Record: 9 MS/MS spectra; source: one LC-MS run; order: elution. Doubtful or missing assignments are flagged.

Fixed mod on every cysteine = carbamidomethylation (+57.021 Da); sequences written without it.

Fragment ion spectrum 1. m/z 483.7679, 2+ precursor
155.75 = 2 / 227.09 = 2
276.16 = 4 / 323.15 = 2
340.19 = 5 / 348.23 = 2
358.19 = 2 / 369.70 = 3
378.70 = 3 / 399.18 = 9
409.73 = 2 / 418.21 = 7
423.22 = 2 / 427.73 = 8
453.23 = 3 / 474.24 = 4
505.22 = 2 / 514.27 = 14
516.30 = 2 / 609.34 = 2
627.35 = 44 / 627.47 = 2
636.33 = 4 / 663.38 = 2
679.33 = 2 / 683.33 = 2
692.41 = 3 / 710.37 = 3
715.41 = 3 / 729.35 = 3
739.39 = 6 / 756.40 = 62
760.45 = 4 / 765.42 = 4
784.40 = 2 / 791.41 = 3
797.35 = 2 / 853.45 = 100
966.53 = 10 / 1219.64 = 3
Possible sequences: no peptide assigned
Neutral mass: 965.521 Da

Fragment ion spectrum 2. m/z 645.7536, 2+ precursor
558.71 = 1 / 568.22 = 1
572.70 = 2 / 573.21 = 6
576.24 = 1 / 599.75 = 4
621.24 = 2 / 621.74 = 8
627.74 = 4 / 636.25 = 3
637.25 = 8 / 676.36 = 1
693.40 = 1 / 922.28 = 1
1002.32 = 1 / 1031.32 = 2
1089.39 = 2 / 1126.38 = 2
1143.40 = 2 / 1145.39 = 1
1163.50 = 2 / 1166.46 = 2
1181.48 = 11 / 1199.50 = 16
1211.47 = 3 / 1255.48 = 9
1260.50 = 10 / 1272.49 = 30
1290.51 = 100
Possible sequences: none found
Neutral mass: 1289.493 Da

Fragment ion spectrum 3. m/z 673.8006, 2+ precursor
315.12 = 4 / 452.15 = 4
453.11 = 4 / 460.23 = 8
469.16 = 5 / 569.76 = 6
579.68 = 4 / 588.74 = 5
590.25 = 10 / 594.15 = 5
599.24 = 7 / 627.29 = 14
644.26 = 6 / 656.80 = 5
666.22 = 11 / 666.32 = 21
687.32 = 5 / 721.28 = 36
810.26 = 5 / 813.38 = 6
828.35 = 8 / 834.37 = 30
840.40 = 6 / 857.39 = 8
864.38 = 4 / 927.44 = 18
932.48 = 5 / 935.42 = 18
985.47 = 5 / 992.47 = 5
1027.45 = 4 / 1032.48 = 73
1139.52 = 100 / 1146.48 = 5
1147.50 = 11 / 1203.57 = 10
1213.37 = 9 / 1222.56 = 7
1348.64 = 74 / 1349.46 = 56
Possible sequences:
1) AGADPTIMNDDAR 99%
Elemental formula: C53H87N17O22S
Precursor error: -4.9 ppm
Cleavages seen: 6 of 12
Neutral mass: 1345.587 Da
Fragment ions:
b4	315.12
y5	590.25
y6	721.28
y7	834.37
y8	935.42
y9	1032.48
y10	1147.50

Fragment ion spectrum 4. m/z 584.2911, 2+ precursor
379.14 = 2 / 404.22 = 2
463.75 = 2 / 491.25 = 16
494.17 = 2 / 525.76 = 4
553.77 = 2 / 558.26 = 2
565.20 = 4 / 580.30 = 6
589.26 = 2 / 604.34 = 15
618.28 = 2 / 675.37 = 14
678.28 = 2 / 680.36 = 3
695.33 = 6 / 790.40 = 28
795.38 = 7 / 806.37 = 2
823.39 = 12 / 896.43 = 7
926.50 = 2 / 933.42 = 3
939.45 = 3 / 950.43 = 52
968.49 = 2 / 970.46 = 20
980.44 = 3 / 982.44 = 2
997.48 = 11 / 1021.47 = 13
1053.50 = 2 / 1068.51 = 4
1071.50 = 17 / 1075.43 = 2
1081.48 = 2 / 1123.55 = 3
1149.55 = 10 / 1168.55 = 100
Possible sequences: none found
Neutral mass: 1166.568 Da

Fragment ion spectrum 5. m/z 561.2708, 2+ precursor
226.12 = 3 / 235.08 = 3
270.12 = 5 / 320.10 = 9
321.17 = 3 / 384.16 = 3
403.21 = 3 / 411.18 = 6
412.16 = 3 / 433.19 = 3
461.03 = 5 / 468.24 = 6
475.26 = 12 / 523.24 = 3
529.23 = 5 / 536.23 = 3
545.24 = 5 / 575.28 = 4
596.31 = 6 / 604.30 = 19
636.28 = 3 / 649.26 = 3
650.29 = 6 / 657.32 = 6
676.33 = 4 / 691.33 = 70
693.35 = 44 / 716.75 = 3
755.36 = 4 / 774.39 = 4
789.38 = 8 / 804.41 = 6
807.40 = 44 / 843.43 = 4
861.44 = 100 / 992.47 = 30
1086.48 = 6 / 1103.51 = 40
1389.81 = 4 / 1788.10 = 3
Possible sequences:
1) QWNPQFSSK 95%
Elemental formula: C51H72N14O15
Precursor error: -2.8 ppm
Cleavages seen: 5 of 8
Neutral mass: 1120.527 Da
Fragment ions:
y3	321.17
b3-H2O	411.18
b3-NH3	412.16
y4	468.24
y5	596.31
b5-H2O	636.28
y6-NH3	676.33
y6	693.35
y7-H2O	789.38
y7	807.40
Likely co-fragmented peptide: MMGLSEAQTR/2 at m/z 562.26, with b3 320.10, y4 475.26, y5 604.30, y6 691.33, y7 804.41, y8 861.44, y9 992.47

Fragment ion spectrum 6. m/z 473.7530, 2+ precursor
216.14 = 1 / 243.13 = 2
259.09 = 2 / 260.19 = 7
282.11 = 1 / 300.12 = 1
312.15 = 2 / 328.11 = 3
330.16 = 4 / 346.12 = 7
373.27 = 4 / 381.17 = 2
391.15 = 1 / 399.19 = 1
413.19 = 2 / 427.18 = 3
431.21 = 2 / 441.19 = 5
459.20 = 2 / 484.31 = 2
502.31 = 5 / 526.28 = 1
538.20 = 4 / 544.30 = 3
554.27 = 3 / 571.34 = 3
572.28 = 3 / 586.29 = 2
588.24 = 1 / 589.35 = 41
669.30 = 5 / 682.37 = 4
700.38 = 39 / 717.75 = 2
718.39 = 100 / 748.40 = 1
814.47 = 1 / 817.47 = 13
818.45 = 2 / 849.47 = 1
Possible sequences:
1) EVESELLK 95%
Elemental formula: C41H71N9O16
Precursor error: -11.0 ppm
Cleavages seen: 6 of 7
Neutral mass: 945.491 Da
Fragment ions:
int EL	243.13
y2	260.19
int ESE-H2O	328.11
a3	330.16
int ESE	346.12
y3	373.27
b4-H2O	427.18
int ESEL	459.20
y4-H2O	484.31
y4	502.31
y5-H2O	571.34
y5	589.35
b6-H2O	669.30
y6-H2O	700.38
y6	718.39
y7	817.47

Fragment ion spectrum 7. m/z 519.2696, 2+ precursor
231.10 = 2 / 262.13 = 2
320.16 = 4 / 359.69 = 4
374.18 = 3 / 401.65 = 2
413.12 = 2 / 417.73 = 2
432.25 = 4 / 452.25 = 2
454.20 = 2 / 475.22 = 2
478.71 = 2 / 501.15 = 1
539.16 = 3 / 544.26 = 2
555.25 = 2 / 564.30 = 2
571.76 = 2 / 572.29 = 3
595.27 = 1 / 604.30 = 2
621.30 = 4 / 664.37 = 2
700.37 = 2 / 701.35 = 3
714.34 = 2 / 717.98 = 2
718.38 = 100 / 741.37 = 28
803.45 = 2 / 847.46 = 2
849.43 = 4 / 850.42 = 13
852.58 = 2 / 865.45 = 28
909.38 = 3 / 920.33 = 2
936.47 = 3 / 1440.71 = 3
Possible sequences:
1) TAFPQFAQK 40%
2) anything else 60%
Neutral mass: 1036.525 Da
Fragment ions:
b3	320.16
int PQFAQ	572.29
y5-NH3	604.30
y6-NH3	701.35
y6	718.38
y7	865.45

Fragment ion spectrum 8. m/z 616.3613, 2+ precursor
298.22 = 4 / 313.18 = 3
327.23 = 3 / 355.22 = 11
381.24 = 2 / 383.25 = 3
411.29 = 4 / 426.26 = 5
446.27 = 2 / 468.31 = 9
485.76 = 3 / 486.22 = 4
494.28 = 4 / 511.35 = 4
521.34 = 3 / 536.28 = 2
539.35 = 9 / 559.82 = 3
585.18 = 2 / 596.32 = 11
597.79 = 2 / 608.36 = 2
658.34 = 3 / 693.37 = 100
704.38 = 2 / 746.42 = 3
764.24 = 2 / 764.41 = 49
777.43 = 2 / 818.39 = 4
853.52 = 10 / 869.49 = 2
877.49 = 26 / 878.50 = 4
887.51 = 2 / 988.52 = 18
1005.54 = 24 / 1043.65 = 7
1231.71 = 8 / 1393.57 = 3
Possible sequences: unassigned
Neutral mass: 1230.708 Da

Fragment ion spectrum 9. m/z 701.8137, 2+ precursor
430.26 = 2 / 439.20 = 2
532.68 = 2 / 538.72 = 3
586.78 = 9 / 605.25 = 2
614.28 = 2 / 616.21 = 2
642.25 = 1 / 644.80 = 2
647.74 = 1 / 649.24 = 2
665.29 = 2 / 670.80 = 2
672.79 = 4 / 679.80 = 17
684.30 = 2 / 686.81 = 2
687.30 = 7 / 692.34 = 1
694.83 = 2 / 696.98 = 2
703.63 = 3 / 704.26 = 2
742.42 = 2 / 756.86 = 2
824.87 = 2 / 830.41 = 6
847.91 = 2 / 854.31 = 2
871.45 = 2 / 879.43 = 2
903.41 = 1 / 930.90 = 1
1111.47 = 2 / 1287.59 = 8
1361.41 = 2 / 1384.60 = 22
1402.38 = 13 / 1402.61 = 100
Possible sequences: unidentified
Neutral mass: 1401.613 Da

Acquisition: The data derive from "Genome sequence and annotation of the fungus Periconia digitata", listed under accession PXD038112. The sample was sourced from Periconia digitata. Sample details: strain: Y3 (CNCM I-4278); material: mycelium. The sample was digested using trypsin. Acquired on timsTOF Pro.